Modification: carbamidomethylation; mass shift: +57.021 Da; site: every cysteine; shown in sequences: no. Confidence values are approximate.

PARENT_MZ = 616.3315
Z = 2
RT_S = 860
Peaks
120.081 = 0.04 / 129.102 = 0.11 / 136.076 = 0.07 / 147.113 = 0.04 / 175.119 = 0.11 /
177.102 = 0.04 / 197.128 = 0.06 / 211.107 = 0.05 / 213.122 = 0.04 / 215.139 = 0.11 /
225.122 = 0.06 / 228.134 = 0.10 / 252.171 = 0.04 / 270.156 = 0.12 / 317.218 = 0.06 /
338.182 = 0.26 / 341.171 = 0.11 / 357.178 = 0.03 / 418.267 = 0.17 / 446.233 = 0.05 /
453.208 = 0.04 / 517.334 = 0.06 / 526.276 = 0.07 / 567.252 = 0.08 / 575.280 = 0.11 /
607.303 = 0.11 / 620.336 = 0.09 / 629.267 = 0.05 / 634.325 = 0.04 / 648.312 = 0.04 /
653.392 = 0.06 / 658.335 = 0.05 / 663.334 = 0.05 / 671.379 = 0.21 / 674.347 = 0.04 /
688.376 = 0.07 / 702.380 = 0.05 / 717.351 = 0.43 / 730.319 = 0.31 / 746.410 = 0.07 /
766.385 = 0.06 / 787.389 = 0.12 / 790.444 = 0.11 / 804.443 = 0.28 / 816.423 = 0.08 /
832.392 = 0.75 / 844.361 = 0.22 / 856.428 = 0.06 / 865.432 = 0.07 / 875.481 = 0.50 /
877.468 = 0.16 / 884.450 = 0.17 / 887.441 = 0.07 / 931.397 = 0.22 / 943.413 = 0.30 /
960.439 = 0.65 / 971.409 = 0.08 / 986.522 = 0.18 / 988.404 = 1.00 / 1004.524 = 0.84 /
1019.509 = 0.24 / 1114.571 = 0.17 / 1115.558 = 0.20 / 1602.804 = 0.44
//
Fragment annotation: 147.113 y1 | 317.218 y3 | 418.267 y4 | 517.334 y5 | 804.443 y8 | 875.481 y9 | 1004.524 y10 | 228.134 b2 | 357.178 b3 | 129.102 y1-H2O | 986.522 y10-H2O | 1114.571 y11-H2O | 1115.558 y11-NH3 | 211.107 b2-NH3
Call: VQEASAEVTGLK
Conf.: 99%
Elemental formula: C52H90N14O20
Bonds covered: 7 of 11
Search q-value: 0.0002
Organism: Chlamydomonas reinhardtii

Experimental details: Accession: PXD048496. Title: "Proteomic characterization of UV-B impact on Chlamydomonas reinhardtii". Sample origin: Chlamydomonas reinhardtii. Sample details: material: cells, membrane-enriched pellet; treatment: UV-B; time: 16 h; medium: High Salt Medium. Protease used: trypsin. Instrument of acquisition: Q Exactive HF.